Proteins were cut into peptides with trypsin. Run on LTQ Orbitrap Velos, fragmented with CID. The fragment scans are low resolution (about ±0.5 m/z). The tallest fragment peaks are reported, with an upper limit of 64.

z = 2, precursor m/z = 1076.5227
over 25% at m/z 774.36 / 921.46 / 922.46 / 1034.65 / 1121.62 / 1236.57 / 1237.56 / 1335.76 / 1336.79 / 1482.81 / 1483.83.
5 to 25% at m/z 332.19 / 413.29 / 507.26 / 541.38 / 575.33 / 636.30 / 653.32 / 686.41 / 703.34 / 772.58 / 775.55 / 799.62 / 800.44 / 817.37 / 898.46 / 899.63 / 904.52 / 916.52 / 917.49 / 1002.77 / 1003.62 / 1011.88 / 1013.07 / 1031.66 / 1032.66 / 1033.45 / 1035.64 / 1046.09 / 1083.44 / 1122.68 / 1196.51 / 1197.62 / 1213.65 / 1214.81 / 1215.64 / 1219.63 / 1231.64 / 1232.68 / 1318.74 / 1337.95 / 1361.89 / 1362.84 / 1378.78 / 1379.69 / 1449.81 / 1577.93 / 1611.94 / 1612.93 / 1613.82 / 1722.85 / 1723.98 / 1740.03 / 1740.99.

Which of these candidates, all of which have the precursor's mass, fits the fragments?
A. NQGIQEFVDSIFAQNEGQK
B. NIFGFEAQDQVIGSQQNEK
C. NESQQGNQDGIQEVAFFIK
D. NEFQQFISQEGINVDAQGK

Answer: A, NQGIQEFVDSIFAQNEGQK. b and y ions matched: 21 for A, 2 for B, 0 for C and 3 for D.

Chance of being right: 99%
Interpreted peaks: 332.19 (y3) | 413.29 (b4) | 541.38 (b5) | 575.33 (y5) | 653.32 (b6-NH3) | 686.41 (y6-NH3) | 703.34 (y6) | 774.36 (y7) | 775.55 (y7 iso1) | 799.62 (b7-H2O) | 800.44 (b7-NH3) | 817.37 (b7) | 898.46 (b8-H2O) | 899.63 (b8-NH3) | 904.52 (y8-NH3) | 916.52 (b8) | 917.49 (b8 iso1) | 921.46 (y8) | 922.46 (y8 iso1) | 1031.66 (b9) | 1034.65 (y9) | 1035.64 (y9 iso1) | 1121.62 (y10) | 1122.68 (y10 iso1) | 1213.65 (b11-H2O) | 1214.81 (b11-H2O iso1) | 1219.63 (y11-NH3) | 1231.64 (b11) | 1232.68 (b11 iso1) | 1236.57 (y11) | 1237.56 (y11 iso1) | 1318.74 (y12-NH3) | 1335.76 (y12) | 1336.79 (y12 iso1) | 1361.89 (b12-NH3) | 1378.78 (b12) | 1449.81 (b13) | 1482.81 (y13) | 1577.93 (b14) | 1611.94 (y14) | 1612.93 (y14 iso1) | 1722.85 (y15-NH3) | 1723.98 (y15-NH3 iso1) | 1740.03 (y15) | 1740.99 (y15 iso1)